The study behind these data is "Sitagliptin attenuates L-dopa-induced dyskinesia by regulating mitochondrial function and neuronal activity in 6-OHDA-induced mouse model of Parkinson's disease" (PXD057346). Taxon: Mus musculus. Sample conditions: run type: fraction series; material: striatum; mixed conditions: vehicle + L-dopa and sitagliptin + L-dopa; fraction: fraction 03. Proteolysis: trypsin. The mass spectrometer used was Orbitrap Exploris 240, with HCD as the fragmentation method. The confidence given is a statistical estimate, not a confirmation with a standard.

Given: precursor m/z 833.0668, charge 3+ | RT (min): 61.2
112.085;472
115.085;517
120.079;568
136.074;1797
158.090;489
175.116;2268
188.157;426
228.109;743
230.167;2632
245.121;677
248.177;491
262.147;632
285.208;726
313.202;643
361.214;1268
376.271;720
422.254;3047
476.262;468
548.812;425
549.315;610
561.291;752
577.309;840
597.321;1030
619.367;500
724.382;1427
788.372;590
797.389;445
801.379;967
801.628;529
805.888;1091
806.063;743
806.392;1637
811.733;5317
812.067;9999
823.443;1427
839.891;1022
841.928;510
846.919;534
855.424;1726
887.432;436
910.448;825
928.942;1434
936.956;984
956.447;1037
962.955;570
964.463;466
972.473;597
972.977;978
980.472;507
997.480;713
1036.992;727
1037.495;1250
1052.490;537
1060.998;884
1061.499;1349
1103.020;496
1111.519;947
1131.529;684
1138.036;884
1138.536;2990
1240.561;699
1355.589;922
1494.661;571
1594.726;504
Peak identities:
- y1, 175.116
- y2, 262.147
- y3, 361.214
- y5, 561.291
- y8, 910.448
- y9, 997.480
- y10, 1111.519
- y11, 1240.561
- y12, 1355.589
- y14++, 805.888
- y16++, 928.942
- y18++, 1060.998
- b4, 788.372
- b13++, 887.432
- y1-NH3, 158.090
- y2-NH3, 245.121
- y7-NH3, 806.392
- y13-NH3, 1494.661
- y18-NH3++, 1052.490
- b2-CH4SO, 476.262
- b3-CH4SO, 577.309
- b5-CH4SO, 823.443
- parent-CH4SO+++, 811.733
- imm. R-NH3, 112.085
- imm. F, 120.079
- imm. Y, 136.074
- tag ion, 230.167
- parent-CH4SO+++ 13C, 812.067
- y18++ 13C, 1061.499
Possible identities: {"[+229.1629]-M[+15.9949]YTFVVRDENSSVYAEVSR": "99%"}
Modifications: a TMT 6/10/11-plex tag on the N-terminus and oxidation on M1
Matched intensity: 58%
Source protein: Tubulin--tyrosine ligase (Ttl, P38585)
Location: 1-19
Taxon: Mus musculus